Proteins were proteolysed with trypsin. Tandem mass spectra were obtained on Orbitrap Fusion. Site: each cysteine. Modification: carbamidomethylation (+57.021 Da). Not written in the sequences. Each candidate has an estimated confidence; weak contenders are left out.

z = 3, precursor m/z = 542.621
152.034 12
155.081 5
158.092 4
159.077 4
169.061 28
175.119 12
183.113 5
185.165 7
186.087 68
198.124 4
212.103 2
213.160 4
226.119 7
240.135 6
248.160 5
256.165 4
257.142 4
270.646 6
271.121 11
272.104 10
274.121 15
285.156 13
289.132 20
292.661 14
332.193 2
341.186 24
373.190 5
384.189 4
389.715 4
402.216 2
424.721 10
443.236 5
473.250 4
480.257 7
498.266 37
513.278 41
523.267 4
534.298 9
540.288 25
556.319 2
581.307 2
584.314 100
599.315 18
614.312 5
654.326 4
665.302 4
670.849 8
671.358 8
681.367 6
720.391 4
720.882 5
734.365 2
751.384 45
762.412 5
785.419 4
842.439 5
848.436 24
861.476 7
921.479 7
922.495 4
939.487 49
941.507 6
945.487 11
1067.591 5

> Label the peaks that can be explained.
ion	m/z
y1 +R	175.119
y5	443.236
y6 +P	540.288
y6++	270.646
y7 +N	654.326
y8 +P	751.384
y9 +P	848.436
y9++	424.721
y10 +P	945.487
y10++	473.250
b4	513.278
b4++	257.142
b5 +A	584.314
b5++	292.661
b6 +P	681.367
b6++	341.186
b7++ +P	389.715
y1-NH3	158.092
y6-NH3	523.267
y8-NH3	734.365
a5	556.319
internal-PG	155.081
internal-PN	212.103

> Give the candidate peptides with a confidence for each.
RLQDAPPPPNPGGGPR (99%)

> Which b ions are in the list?
b4, b5, b6 and b7.

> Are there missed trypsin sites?
The missed-cleavage count is 1, with no cut after R1.